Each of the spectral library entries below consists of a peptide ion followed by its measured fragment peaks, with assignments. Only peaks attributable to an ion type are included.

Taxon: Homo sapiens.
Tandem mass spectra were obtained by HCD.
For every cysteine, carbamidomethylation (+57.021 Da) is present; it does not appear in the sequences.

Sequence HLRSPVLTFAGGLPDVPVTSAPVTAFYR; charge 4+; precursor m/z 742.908
110.071 98 H immonium
120.080 208 F immonium
136.075 134 Y immonium
169.133 388 int. PV-CO
175.118 63 y1
197.128 293 int. PV
213.086 461 int. PD
268.165 93 int. GLP
280.164 109 int. PVT-H2O
284.159 120 int. SPV
298.174 160 int. PVT
312.154 168 int. PDV
427.230 106 y7++
443.764 72 b8-H2O++
452.770 121 b8++
517.301 99 b9-H2O++
526.306 116 b9++
561.823 118 b10++
590.330 152 b11++
618.843 511 b12++
657.332 130 y5
675.385 315 b13++
756.401 50 y6
781.424 311 b15++
830.958 272 b16++
831.461 312 b16++ iso1
853.452 999 y7
904.524 61 b8
924.491 110 y8
1011.519 177 y9
1112.567 310 y10
1211.628 63 y11
1236.676 72 b12
1308.691 182 y12
1349.761 149 b13
Est. probability: 99%

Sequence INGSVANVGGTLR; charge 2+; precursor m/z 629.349
169.097 60 int. SV-H2O
172.072 75 int. NG
175.119 826 y1
187.108 160 int. SV
200.139 64 a2
211.108 103 b2-NH3
228.135 223 b2
271.177 77 y2-NH3
285.156 157 b3
288.203 62 y2
354.178 123 b4-H2O
355.161 79 b4-NH3
372.188 60 b4
446.272 60 y4
486.267 57 y5-NH3
503.294 509 y5
602.362 250 y6
716.405 370 y7
770.418 67 y8-NH3
787.443 999 y8
886.512 452 y9
973.545 215 y10
1030.565 648 y11
1144.610 203 y12
Est. probability: 99%

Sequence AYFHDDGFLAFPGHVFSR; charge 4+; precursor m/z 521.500
110.071 277 H immonium
120.081 999 F immonium
136.076 343 Y immonium
155.081 30 int. PG
157.133 54 int. LA-CO
175.119 93 y1
185.128 47 int. LA
191.118 159 int. AF-CO
195.087 31 int. GH
207.112 102 a2
219.112 36 int. AF
237.134 34 int. HV
253.092 29 int. HD
257.139 29 int. FH-CO
262.150 37 y2
285.134 60 int. FH
292.140 63 int. PGH
323.176 205 y5++
351.688 81 y6++
391.206 61 y3-H2O
400.213 658 y7++
409.219 132 y3
425.140 28 int. HDDG
473.749 133 y8++
508.288 147 y4
645.342 65 y5
702.367 143 y6
799.419 287 y7
806.304 92 b7
925.376 53 a8
953.375 112 b8
1017.518 39 y9
Est. probability: 99%

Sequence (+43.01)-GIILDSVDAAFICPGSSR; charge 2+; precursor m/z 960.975
120.081 231 F immonium
155.081 55 int. PG
175.119 108 y1
214.118 493 b2
227.176 63 int. II
299.208 223 a3
327.202 999 b3
342.202 218 int. ILD
440.287 372 b4
503.255 501 y5
624.334 225 b6-H2O
663.290 641 y6
723.404 116 b7-H2O
741.401 59 b7
776.369 261 y7
923.437 404 y8
994.466 300 y9
1065.508 111 y10
1180.533 207 y11
1181.542 208 y11 iso1
Est. probability: 99%

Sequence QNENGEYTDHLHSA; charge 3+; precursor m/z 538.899
110.072 639 H immonium
136.076 999 Y immonium
159.077 146 y2-H2O
177.088 609 y2
187.072 178 int. GE
225.099 275 b2-H2O
226.083 713 b2-NH3
243.110 126 b2
244.093 126 int. NE
251.150 167 int. HL
282.649 144 y5++
296.136 192 y3-H2O
301.114 135 int. ENG
314.147 446 y3
354.141 207 b3-H2O
355.124 132 b3-NH3
390.687 321 y7++
409.221 125 y4-H2O
427.232 199 y4
463.214 312 y8-H2O++
472.219 542 y8++
525.206 236 b5-H2O
527.735 126 y9-H2O++
532.896 581 precursor-H2O+++
556.246 203 y10-H2O++
564.291 334 y5
585.727 195 b10-H2O++
613.762 165 y11-NH3++
622.271 242 y11++
654.249 699 b6-H2O
677.786 151 y12-H2O++
678.286 213 y12-NH3++
679.318 432 y6
762.350 123 y7-H2O
780.365 574 y7
817.314 176 b7-H2O
943.428 447 y8
1033.386 183 b9-H2O
Est. probability: 99%